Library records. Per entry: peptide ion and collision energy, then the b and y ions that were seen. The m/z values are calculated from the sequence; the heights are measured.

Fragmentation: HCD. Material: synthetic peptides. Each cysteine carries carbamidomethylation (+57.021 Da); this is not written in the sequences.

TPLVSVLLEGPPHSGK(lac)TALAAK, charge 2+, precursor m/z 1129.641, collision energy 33
	147.113; 104 <y1>
	199.108; 238 <b2>
	218.150; 218 <y2>
	289.187; 230 <y3>
	312.192; 859 <b3>
	402.271; 113 <y4>
	411.260; 477 <b4>
	473.308; 111 <y5>
	498.292; 345 <b5>
	574.356; 160 <y6>
	597.361; 265 <b6>
	625.349; 109 <y12++>
	710.445; 349 <b7>
	823.529; 146 <b8>
	831.493; 103 <y8>
	918.525; 258 <y9>
	952.571; 72 <b9>
	1055.584; 139 <y10>
	1056.589; 159 <b21++>
	1152.637; 178 <y11>
	1249.690; 895 <y12>
	1306.711; 999 <y13>
	1435.754; 430 <y14>
	1548.838; 452 <y15>
	1661.922; 345 <y16>
	1760.990; 99 <y17>
	1848.023; 204 <y18>

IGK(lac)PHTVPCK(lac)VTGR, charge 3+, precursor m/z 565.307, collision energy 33
	171.113; 121 <b2>
	175.119; 243 <y1>
	232.140; 163 <y2>
	303.174; 139 <b5++>
	333.188; 762 <y3>
	353.698; 294 <b6++>
	371.229; 395 <b3>
	403.232; 57 <b7++>
	432.257; 999 <y4>
	605.341; 136 <b5>
	632.373; 818 <y5>
	706.388; 217 <b6>
	790.914; 82 <y13++>
	805.457; 518 <b7>

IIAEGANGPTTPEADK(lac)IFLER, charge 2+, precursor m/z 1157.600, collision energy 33
	175.119; 111 <y1>
	227.175; 126 <b2>
	298.213; 75 <b3>
	304.162; 61 <y2>
	417.246; 102 <y3>
	427.255; 31 <b4>
	484.277; 21 <b5>
	555.314; 32 <b6>
	564.314; 173 <y4>
	645.340; 31 <y10++>
	669.357; 24 <b7>
	677.398; 60 <y5>
	695.864; 25 <y11++>
	726.378; 62 <b8>
	823.425; 9 <y14++>
	823.431; 9 <b9>
	877.514; 225 <y6>
	992.541; 71 <y7>
	1063.578; 122 <y8>
	1192.621; 34 <y9>
	1289.674; 999 <y10>
	1390.721; 131 <y11>
	1491.769; 41 <y12>
	1588.822; 254 <y13>
	1645.843; 215 <y14>
	1759.886; 110 <y15>
	1830.923; 21 <y16>
	1887.945; 34 <y17>

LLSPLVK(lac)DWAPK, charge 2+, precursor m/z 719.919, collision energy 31
	147.113; 208 <y1>
	227.175; 999 <b2>
	244.166; 940 <y2>
	314.207; 225 <b3>
	315.203; 276 <y3>
	411.260; 27 <b4>
	458.250; 86 <y7++>
	501.282; 329 <y4>
	514.792; 54 <y8++>
	524.344; 10 <b5>
	563.319; 607 <y9++>
	598.340; 95 <b10++>
	606.835; 230 <y10++>
	616.309; 254 <y5>
	816.425; 520 <y6>
	915.493; 676 <y7>
	1028.578; 196 <y8>
	1125.630; 506 <y9>
	1195.672; 22 <b10>
	1212.662; 518 <y10>
	1325.746; 4 <y11>

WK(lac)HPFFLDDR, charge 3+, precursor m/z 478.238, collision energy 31
	175.119; 597 <y1>
	203.090; 9 <y3++>
	259.632; 10 <y4++>
	262.634; 17 <b3++>
	290.146; 999 <y2>
	311.161; 6 <b4++>
	333.166; 31 <y5++>
	384.695; 56 <b5++>
	387.203; 126 <b2>
	405.173; 375 <y3>
	406.701; 17 <y6++>
	455.227; 268 <y7++>
	458.229; 51 <b6++>
	518.257; 534 <y4>
	523.756; 31 <y8++>
	524.262; 614 <b3>
	621.314; 39 <b4>
	623.814; 143 <y9++>
	665.325; 972 <y5>
	768.383; 111 <b5>
	812.394; 421 <y6>
	909.446; 481 <y7>
	915.451; 50 <b6>
	1028.535; 5 <b7>

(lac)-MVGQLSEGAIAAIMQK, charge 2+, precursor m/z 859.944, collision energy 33
	147.113; 155 <y1>
	204.069; 298 <b1>
	275.171; 220 <y2>
	303.137; 999 <b2>
	360.159; 456 <b3>
	406.212; 596 <y3>
	488.217; 391 <b4>
	519.296; 328 <y4>
	590.333; 317 <y5>
	601.301; 496 <b5>
	661.370; 399 <y6>
	688.333; 74 <b6>
	774.454; 202 <y7>
	845.491; 83 <y8>
	874.398; 101 <b8>
	902.513; 407 <y9>
	945.435; 66 <b9>
	1031.555; 171 <y10>
	1058.519; 24 <b10>
	1118.587; 663 <y11>
	1129.556; 15 <b11>
	1231.672; 269 <y12>
	1313.677; 43 <b13>
	1359.730; 18 <y13>
	1416.752; 87 <y14>

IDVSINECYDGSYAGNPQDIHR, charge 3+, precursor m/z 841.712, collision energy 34
	175.119; 363 <y1>
	229.118; 511 <b2>
	312.178; 243 <y2>
	328.187; 102 <b3>
	383.204; 132 <y6++>
	415.219; 62 <b4>
	425.262; 268 <y3>
	504.254; 33 <y9++>
	540.289; 236 <y4>
	657.813; 34 <y12++>
	668.347; 89 <y5>
	765.400; 999 <y6>
	796.858; 34 <y14++>
	876.873; 65 <y15++>
	879.443; 178 <y7>
	936.465; 593 <y8>
	998.416; 33 <y17++>
	1007.502; 532 <y9>
	1098.474; 24 <y19++>
	1170.565; 237 <y10>
	1257.597; 99 <y11>
	1314.619; 266 <y12>
	1429.646; 180 <y13>
	1592.709; 109 <y14>
	1995.825; 30 <y17>

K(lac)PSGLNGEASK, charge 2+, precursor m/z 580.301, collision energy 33
	147.113; 762 <y1>
	234.145; 563 <y2>
	298.176; 987 <b2>
	303.148; 74 <y6++>
	305.182; 593 <y3>
	385.208; 436 <b3>
	434.225; 92 <y4>
	442.230; 186 <b4>
	491.246; 999 <y5>
	507.249; 122 <b10++>
	555.314; 168 <b5>
	775.394; 131 <y8>
	862.427; 119 <y9>
	926.458; 72 <b9>
	1013.490; 63 <b10>